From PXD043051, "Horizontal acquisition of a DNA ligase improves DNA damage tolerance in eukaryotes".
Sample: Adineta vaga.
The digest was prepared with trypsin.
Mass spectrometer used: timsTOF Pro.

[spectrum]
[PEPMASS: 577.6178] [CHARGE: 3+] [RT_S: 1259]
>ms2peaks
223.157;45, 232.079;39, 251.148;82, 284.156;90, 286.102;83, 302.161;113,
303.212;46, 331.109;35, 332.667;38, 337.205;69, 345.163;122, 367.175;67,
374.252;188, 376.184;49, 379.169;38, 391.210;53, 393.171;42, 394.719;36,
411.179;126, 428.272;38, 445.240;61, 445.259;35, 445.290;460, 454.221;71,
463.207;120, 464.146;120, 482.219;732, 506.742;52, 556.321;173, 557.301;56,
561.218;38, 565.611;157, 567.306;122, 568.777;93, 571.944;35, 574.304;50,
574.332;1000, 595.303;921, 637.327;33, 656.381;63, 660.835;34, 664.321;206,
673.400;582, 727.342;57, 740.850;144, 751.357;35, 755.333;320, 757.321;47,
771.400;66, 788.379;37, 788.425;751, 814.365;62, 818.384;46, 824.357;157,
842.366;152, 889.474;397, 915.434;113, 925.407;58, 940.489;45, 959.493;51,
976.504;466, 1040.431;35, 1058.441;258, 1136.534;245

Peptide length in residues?
15 residues.

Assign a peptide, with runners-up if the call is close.
  HIC(+57.02)AIC(+57.02)STDVEAAKR, probability 99%

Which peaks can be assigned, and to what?
223.16 a2; 251.15 b2; 303.21 y2; 337.21 y6^2; 374.25 y3; 393.17 b3-H2O; 394.72 y7^2; 411.18 b3; 445.24 y8^2; 445.29 y4; 454.22 a4; 463.21 b8-H2O^2; 464.15 internal C(+57.02)STD; 482.22 b4; 556.32 y5-H2O; 557.30 y5-NH3; 567.31 a5; 568.78 y10^2; 571.94 p-NH3^3; 574.33 y5; 595.30 b5; 656.38 y6-NH3; 660.84 y12^2; 673.40 y6; 727.34 a6; 740.85 y13^2; 755.33 b6; 771.40 y7-NH3; 788.38 y14-H2O^2; 788.43 y7; 814.37 a7; 824.36 b7-H2O; 842.37 b7; 889.47 y8; 925.41 b8-H2O; 959.49 y9-NH3; 976.50 y9; 1040.43 b9-H2O; 1058.44 b9; 1136.53 y10

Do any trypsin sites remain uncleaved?
Yes, 1; the enzyme did not cut after K14.

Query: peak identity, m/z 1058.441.
The ion b9 accounts for m/z 1058.441: the first 9 residues (HICAICSTD), charge 1+.

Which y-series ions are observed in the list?
y2, y3, y4, y5, y6, y7, y8, y9, y10, y12 and y13.

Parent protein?
RING-type E3 ubiquitin transferase (EDS130_LOCUS26807, A0A813SBJ9, Adineta ricciae), residues 113 to 127 (shared; other genes: 1).